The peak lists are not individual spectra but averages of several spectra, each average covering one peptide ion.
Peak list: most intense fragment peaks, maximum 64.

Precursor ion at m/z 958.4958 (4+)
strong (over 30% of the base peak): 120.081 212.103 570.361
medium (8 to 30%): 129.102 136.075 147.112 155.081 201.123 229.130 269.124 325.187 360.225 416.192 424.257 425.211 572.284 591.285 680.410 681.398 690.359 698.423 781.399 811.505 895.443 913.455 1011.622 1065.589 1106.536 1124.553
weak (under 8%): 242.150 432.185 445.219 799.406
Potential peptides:
1. FGGPGGVGGLGGPGGFGPGGYPGGIHEVSVNQSLLQPLNVK - 90%
Share of listed intensity explained: 89% | Backbone bonds with an ion: 11 of 40 | Organism: Homo sapiens
Labelled peaks:
- F immonium, 120.081
- y1-H2O, 129.102
- Y immonium, 136.075
- y1, 147.112
- internal-GP, 155.081
- internal-SL, 201.123
- internal-GGP, 212.103
- internal-LQ, 242.150
- internal-GGPG, 269.124
- internal-PLN, 325.187
- y3, 360.225
- b5, 416.192
- internal-PLNV, 424.257
- internal-PGGVGG, 425.211
- y5, 570.361
- b7, 572.284
- internal-PGGIHE, 591.285
- y6-NH3, 681.398
- y6, 698.423
- b10-H2O, 781.399
- b10, 799.406
- y7, 811.505
- b12-H2O, 895.443
- b12, 913.455
- y9, 1011.622
- b15-H2O, 1106.536
- b15, 1124.553

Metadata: Species: Homo sapiens. These are HCD spectra.